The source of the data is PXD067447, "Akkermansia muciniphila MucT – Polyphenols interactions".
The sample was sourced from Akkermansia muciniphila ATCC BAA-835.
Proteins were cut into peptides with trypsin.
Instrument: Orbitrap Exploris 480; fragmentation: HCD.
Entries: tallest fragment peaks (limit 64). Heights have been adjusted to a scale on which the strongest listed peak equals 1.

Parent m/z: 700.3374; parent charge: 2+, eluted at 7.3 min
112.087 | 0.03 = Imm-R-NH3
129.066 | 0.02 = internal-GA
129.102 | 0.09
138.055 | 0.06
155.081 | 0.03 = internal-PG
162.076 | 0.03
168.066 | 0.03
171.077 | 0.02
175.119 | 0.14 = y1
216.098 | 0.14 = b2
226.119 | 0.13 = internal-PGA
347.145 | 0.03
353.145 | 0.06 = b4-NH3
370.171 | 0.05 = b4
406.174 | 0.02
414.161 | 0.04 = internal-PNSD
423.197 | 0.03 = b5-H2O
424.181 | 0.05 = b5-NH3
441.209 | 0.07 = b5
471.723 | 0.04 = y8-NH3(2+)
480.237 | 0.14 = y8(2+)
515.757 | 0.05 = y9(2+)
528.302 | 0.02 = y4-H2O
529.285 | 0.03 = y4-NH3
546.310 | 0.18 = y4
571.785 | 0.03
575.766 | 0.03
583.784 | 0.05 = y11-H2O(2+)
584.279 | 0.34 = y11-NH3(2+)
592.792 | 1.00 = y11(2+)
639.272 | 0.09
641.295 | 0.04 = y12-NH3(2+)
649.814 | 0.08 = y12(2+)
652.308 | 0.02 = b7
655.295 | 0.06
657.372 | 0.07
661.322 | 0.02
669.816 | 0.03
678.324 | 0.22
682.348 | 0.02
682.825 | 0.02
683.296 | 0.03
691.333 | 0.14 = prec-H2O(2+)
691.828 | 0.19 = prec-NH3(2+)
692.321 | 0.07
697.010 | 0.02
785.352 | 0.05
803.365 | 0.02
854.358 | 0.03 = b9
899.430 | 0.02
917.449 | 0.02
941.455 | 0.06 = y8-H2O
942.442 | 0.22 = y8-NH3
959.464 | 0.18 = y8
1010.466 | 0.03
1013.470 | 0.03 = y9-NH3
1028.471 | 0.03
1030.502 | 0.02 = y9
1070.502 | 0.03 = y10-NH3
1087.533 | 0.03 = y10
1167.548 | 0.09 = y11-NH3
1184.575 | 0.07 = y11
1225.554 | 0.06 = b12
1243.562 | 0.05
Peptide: TNPGAPNSDNTRR
Confidence: 99%
Modifications: none | Elemental formula: C54H90N22O22 | Calculated monoisotopic mass: 1398.6600 Da | Share of listed intensity explained: 76% | Backbone bonds with an ion: 8 of 12 | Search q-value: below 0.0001 | Neutral mass: 1398.660 Da